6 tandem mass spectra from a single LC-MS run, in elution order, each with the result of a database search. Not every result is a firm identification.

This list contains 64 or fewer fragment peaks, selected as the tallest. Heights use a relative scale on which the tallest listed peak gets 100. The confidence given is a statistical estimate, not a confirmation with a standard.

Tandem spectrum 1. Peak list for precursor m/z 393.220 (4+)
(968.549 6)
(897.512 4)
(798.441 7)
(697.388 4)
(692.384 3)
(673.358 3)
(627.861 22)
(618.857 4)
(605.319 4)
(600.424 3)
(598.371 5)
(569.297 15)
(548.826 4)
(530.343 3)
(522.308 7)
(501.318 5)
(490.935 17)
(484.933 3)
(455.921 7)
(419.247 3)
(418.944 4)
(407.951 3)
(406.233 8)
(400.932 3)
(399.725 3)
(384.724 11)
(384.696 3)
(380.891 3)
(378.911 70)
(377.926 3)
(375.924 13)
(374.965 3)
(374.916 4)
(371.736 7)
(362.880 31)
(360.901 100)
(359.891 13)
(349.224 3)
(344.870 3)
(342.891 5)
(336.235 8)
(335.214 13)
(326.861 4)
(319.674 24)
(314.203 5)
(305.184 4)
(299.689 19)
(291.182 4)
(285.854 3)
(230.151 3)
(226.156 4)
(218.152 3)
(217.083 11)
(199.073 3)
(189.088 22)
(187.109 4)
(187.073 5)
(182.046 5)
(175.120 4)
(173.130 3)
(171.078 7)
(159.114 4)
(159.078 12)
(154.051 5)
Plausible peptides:
  VSEGTKAVTKYTSAK - confident
Backbone bonds with an ion: 12 of 14
Labelled peaks:
m/z 159.11: a(2)
m/z 187.11: b(2)
m/z 218.15: y(2)
m/z 305.18: y(3)
m/z 399.73: y(7)^2
m/z 406.23: y(4)
m/z 490.94: y(14)^3
m/z 548.83: y(10)^2
m/z 569.30: y(5)
m/z 618.86: y(12)-H2O^2
m/z 627.86: y(12)^2
m/z 673.36: b(7)
m/z 692.38: y(13)^2
m/z 697.39: y(6)
m/z 798.44: y(7)
m/z 897.51: y(8)
m/z 968.55: y(9)

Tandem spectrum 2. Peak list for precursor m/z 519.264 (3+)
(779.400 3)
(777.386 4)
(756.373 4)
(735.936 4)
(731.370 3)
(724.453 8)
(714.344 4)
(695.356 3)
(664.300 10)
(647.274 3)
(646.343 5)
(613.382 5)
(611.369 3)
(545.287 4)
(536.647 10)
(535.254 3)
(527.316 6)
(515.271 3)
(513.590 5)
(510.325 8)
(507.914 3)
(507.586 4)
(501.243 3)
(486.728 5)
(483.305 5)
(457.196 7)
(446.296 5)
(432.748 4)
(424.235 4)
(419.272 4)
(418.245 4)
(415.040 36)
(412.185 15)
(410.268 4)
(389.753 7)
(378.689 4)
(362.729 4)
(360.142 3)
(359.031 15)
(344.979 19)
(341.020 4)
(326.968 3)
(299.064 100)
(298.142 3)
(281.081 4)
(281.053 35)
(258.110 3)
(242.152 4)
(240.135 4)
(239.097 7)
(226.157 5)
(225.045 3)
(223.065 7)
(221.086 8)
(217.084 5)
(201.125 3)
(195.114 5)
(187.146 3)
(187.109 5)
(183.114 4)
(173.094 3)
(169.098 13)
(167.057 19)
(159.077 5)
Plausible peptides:
  KYKEETIEKMQE - probable
Backbone bonds with an ion: 4 of 11; Protein's organism: Homo sapiens
Labelled peaks:
m/z 258.11: y(2)-H2O
m/z 513.59: precursor-NH3^3
m/z 535.25: y(4)
m/z 647.27: y(5)-NH3
m/z 664.30: y(5)
m/z 714.34: y(11)^2
m/z 777.39: y(6)
m/z 779.40: b(6)

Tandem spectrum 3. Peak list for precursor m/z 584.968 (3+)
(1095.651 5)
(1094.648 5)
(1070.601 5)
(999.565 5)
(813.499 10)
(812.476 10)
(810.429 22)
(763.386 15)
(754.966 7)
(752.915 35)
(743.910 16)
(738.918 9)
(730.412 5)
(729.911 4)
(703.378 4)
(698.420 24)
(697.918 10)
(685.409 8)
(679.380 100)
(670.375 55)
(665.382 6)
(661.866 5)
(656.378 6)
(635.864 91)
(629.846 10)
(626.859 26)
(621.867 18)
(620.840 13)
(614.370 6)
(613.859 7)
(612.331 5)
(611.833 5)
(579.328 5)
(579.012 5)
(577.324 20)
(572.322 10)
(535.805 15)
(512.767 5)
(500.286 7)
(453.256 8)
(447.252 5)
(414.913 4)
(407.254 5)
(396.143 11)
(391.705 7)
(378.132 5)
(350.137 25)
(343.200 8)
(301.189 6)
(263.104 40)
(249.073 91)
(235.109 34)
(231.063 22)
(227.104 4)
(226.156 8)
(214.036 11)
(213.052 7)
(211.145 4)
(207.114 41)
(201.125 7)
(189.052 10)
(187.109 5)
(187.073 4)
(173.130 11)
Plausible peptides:
  RETGKLKGEATVSFDD - confident
Backbone bonds with an ion: 9 of 15; Protein's organism: Homo sapiens
Labelled peaks:
m/z 173.13: internal-TV-CO
m/z 187.07: internal-GE
m/z 187.11: internal-VS
m/z 201.13: internal-TV
m/z 207.11: internal-SF-CO
m/z 231.06: y(2)-H2O
m/z 235.11: internal-SF
m/z 249.07: y(2)
m/z 263.10: internal-FD
m/z 350.14: internal-SFD
m/z 378.13: y(3)-H2O
m/z 396.14: y(3)
m/z 407.25: b(7)^2
m/z 500.29: b(9)^2
m/z 535.81: b(10)^2
m/z 572.32: b(5)
m/z 577.32: b(11)-H2O^2
m/z 626.86: b(12)-H2O^2
m/z 635.86: b(12)^2
m/z 670.38: b(13)-H2O^2
m/z 679.38: b(13)^2
m/z 685.41: b(6)
m/z 743.91: b(14)-H2O^2
m/z 752.92: b(14)^2
m/z 810.43: b(15)^2
m/z 813.50: b(7)
m/z 999.57: b(9)
m/z 1070.60: b(10)

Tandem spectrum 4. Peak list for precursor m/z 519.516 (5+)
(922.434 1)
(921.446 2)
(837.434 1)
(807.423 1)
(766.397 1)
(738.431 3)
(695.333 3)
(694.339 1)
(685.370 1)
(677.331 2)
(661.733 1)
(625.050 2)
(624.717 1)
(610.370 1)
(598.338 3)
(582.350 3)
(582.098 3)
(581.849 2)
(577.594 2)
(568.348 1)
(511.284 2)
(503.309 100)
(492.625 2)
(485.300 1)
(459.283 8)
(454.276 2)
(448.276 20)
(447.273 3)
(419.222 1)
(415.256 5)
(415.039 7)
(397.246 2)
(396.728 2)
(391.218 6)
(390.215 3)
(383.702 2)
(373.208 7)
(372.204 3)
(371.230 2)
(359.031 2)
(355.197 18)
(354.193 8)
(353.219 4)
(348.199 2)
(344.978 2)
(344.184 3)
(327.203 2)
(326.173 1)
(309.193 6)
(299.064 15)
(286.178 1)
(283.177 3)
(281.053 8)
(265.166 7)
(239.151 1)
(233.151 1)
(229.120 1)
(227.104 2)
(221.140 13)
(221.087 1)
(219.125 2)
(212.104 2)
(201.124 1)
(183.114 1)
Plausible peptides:
  GVLPNIQAVLLPKKTESHHKAKGK - possible
Labelled peaks:
m/z 492.63: y(13)^3
m/z 511.28: y(9)^2
m/z 624.72: y(17)^3
m/z 625.05: y(17)^3 13C
m/z 738.43: y(13)^2

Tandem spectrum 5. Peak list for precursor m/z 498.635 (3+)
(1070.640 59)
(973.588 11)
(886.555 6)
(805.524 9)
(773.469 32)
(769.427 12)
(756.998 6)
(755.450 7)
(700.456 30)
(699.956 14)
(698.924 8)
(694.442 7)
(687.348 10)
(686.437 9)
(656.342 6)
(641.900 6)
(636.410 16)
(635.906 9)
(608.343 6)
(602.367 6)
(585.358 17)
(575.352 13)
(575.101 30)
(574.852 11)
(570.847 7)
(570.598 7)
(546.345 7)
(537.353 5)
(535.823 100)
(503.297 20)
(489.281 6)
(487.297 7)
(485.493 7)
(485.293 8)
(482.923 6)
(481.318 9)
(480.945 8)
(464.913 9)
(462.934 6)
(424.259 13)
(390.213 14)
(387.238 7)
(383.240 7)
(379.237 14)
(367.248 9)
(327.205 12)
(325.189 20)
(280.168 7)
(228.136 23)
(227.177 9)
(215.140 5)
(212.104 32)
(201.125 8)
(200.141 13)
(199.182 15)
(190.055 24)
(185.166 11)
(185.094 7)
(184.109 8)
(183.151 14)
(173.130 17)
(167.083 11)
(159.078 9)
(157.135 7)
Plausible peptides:
  PNLVPSISNKRIVG - confident
Backbone bonds with an ion: 8 of 13; Protein's organism: Homo sapiens
Labelled peaks:
m/z 167.08: internal-PS-H2O
m/z 173.13: internal-SI-CO
m/z 184.11: a(2)
m/z 185.09: internal-PS
m/z 200.14: internal-NL-CO
m/z 201.13: internal-SI
m/z 212.10: b(2)
m/z 228.14: internal-NL
m/z 325.19: b(3)
m/z 327.21: internal-NLV
m/z 387.24: y(7)^2
m/z 424.26: b(4)
m/z 487.30: y(9)^2
m/z 503.30: b(5)-H2O
m/z 535.82: y(10)^2
m/z 585.36: y(11)^2
m/z 608.34: b(6)
m/z 641.90: y(12)^2
m/z 686.44: y(6)
m/z 698.92: y(13)^2
m/z 773.47: y(7)
m/z 886.56: y(8)
m/z 973.59: y(9)
m/z 1070.64: y(10)

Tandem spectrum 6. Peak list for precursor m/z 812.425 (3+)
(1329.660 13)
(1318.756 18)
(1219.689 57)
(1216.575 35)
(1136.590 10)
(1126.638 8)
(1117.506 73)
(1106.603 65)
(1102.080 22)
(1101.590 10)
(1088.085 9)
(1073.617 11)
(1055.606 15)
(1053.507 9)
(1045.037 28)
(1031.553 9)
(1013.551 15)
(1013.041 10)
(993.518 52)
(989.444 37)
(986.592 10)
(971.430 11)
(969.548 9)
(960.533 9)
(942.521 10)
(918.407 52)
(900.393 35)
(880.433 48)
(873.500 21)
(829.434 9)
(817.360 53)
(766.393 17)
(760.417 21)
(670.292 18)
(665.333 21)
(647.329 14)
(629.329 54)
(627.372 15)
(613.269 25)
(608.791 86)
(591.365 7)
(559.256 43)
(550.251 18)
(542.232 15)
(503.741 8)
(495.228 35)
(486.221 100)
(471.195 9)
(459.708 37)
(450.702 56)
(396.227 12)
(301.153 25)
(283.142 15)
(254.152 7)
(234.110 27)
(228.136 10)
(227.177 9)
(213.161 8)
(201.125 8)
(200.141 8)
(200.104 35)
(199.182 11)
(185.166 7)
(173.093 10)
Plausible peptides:
  PPM(ox)EAAGFTAQVIILNHPGQISAG - confident
Backbone bonds with an ion: 16 of 23
Labelled peaks:
m/z 173.09: internal-TA
m/z 185.17: internal-VI-CO
m/z 199.18: internal-II-CO
m/z 200.10: internal-AQ
m/z 200.14: internal-QV-CO
m/z 201.13: internal-IS
m/z 213.16: internal-VI
m/z 227.18: internal-II
m/z 228.14: internal-QV
m/z 234.11: y(3)
m/z 283.14: internal-PGQ
m/z 301.15: internal-TAQ
m/z 396.23: internal-PGQI
m/z 471.20: b(4)
m/z 542.23: b(5)
m/z 613.27: b(6)
m/z 629.33: y(7)
m/z 670.29: b(7)
m/z 766.39: y(8)
m/z 817.36: b(8)
m/z 880.43: y(9)
m/z 900.39: b(9)-H2O
m/z 918.41: b(9)
m/z 971.43: b(10)-H2O
m/z 989.44: b(10)
m/z 993.52: y(10)
m/z 1045.04: b(20)^2
m/z 1053.51: b(11)-CH4SO
m/z 1101.59: b(21)^2
m/z 1106.60: y(11)
m/z 1117.51: b(11)
m/z 1136.59: b(22)-NH3^2
m/z 1216.58: b(12)
m/z 1219.69: y(12)
m/z 1318.76: y(13)
m/z 1329.66: b(13)

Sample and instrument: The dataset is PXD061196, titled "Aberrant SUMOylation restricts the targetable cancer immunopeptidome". The origin of the sample is Homo sapiens. The study asks how aberrant SUMOylation shapes the HLA class-I immunopeptidome of lymphoma and other cancer cells. A panel of lymphoma cell lines was profiled by HLA-I ligandomics, and selected lines were treated with the SUMOylation inhibitor subasumstat (TAK-981), IFN-gamma or both. This deposit holds a single HLA class-I ligand run from one untreated panel cell line. Conditions of this sample: strain: Karpas-1106P; material: cells (cell line); health: primary mediastinal large B-cell lymphoma; extract: HLA class-I bound peptides (W6/32 immunopurification). Was there a digestion step? No, the peptides were measured without protease treatment. For these measurements the instrument was Q Exactive and fragmentation was done by HCD.